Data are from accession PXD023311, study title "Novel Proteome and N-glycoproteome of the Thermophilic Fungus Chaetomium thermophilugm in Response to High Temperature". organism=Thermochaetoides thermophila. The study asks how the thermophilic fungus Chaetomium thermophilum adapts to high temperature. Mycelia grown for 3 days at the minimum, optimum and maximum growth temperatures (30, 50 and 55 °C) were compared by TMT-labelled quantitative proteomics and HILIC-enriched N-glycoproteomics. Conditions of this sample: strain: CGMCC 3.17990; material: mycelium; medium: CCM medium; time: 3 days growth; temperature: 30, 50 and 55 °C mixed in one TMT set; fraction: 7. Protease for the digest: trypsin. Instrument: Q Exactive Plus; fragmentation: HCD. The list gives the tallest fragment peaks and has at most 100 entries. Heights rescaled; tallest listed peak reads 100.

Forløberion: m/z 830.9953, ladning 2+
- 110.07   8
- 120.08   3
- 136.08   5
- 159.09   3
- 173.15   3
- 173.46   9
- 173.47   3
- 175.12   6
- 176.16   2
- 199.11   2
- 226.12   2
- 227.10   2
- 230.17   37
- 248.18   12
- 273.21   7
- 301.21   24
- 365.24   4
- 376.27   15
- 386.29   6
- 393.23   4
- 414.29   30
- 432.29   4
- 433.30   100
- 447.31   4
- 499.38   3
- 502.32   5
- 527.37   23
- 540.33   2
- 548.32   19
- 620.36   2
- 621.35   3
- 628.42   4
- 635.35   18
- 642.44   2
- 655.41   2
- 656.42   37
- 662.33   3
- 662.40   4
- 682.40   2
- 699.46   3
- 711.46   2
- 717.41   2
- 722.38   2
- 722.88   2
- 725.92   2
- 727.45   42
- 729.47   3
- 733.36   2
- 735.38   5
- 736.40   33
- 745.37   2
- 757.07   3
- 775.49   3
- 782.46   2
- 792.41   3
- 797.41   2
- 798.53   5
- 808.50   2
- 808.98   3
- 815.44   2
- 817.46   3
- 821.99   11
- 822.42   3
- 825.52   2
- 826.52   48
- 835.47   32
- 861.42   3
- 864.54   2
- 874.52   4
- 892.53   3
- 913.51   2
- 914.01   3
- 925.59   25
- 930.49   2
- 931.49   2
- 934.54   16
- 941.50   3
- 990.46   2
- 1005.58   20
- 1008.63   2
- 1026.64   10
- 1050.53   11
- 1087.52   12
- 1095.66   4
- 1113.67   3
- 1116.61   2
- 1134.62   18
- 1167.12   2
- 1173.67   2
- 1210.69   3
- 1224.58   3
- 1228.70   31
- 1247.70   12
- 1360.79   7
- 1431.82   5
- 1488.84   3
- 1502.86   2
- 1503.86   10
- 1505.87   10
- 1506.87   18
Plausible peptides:
#1 [TMT6plex]-ALLEAVVTSN[Deamidated]GK[TMT6plex] (0.99)
Elemental formula: C68[13C]8H131N15[15N]2O23 | Matched intensity: 72% | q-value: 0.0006 | Residues the ladder does not order: none
Matched peaks: {"376.27": "y1", "433.30": "y2", "548.32": "y3", "635.35": "y4", "736.40": "y5", "835.47": "y6", "934.54": "y7", "1005.58": "y8", "1134.62": "y9", "1247.70": "y10", "1360.79": "y11", "301.21": "b1", "414.29": "b2", "527.37": "b3", "656.42": "b4", "727.45": "b5", "826.52": "b6", "925.59": "b7", "1026.64": "b8", "1113.67": "b9", "1228.70": "b10", "817.46": "y6-H2O", "1116.61": "y9-H2O", "1008.63": "b8-H2O", "1095.66": "b9-H2O", "1210.69": "b10-H2O", "273.21": "a1", "386.29": "a2", "499.38": "a3", "628.42": "a4", "699.46": "a5", "798.53": "a6", "821.99": "p-H2O^2+", "230.17": "tag ion"}